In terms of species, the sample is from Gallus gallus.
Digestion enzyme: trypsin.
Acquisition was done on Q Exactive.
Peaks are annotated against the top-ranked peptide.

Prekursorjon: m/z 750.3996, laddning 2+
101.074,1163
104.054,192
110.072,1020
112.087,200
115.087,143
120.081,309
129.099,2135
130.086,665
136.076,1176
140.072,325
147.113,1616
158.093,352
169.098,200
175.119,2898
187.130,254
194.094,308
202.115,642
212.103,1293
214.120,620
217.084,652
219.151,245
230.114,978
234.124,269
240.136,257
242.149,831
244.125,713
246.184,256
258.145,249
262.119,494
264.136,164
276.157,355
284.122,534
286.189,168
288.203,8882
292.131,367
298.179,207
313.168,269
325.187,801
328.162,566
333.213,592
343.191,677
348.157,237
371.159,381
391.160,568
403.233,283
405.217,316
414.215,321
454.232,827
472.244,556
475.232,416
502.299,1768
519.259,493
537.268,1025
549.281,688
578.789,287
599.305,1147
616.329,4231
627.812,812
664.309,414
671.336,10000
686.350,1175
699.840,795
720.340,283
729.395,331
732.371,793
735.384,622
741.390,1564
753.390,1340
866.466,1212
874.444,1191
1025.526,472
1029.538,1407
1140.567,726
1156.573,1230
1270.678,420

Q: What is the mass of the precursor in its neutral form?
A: 1498.785 Da [(m/z − 1.00728) × 2].

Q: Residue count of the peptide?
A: Length: 13 residues.

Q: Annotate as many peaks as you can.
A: 147.11 (y1 +K) | 246.18 (y2 +V) | 333.21 (y3 +S) | 616.33 (y6 +PAD) | 753.39 (y7 +H) | 866.47 (y8 +I) | 1029.54 (y9 +Y) | 1270.68 (y11 +IQ) | 230.11 (b2 +QT) | 627.81 (b11^2) | 130.09 (y1-17) | 599.31 (y6-17) | 735.38 (y7-18) | 1140.57 (y10-17) | 212.10 (b2-18) | 325.19 (b3-18) | 454.23 (b4-17) | 729.40 (b6-18) | 741.39 (prec-18^2) | 284.12 (internal PAD) | 371.16 (internal PADS) | 405.22 (internal IQY) | 414.22 (internal YIH) | 110.07 (Imm-H) | 136.08 (Imm-Y)

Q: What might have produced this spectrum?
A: QTIQYIHPADSVK (99%)

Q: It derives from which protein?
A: RNA cytidine acetyltransferase (NAT10, A0A8V1A820), residues 366 to 378.

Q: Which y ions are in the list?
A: y1, y2, y3, y6, y7, y8, y9 and y11.

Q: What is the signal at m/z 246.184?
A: The ion y2 gives the peak at m/z 246.184; it corresponds to the last 2 residues (VK), charge 1+.

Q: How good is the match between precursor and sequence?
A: The calculated m/z comes out at 750.3963, for an error of +4.4 ppm.